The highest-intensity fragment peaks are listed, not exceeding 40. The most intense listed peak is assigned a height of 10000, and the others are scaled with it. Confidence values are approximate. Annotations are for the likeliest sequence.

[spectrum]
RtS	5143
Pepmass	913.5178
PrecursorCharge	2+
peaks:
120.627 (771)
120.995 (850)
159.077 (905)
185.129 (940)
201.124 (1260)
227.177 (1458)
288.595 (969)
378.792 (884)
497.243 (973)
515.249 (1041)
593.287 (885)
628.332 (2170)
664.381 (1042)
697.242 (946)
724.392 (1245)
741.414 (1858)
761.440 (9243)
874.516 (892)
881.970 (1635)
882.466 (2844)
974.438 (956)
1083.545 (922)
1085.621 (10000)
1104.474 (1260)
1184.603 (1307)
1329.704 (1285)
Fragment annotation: 664.381 y8 | 761.440 y9 +P | 874.516 y10 +L | 1085.621 y12 +PN | 227.177 b2 +IL | 628.332 b6 | 741.414 b7 +I | 724.392 b7-NH3 | 159.077 SA internal | 185.129 LA internal | 201.124 LS internal
Proposed peptide: ILSAENIPNLPPGGGLAGK[+8.0142]
P(correct): 0.90
Chemical formula: C75[13C]6H136N20[15N]2O25
Precursor error: +1.2 ppm
Explained intensity: 64%
Source protein: Protein phosphatase 1B (PPM1B, O75688)
Residues: 341-359
Protein's organism: Homo sapiens
Order not shown by the fragments: S3-N6, P8-N9, P12-K19

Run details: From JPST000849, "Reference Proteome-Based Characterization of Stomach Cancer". The sample material stems from Homo sapiens. Cleavage enzyme: trypsin. The mass spectrometer used was Q Exactive, with HCD as the fragmentation method.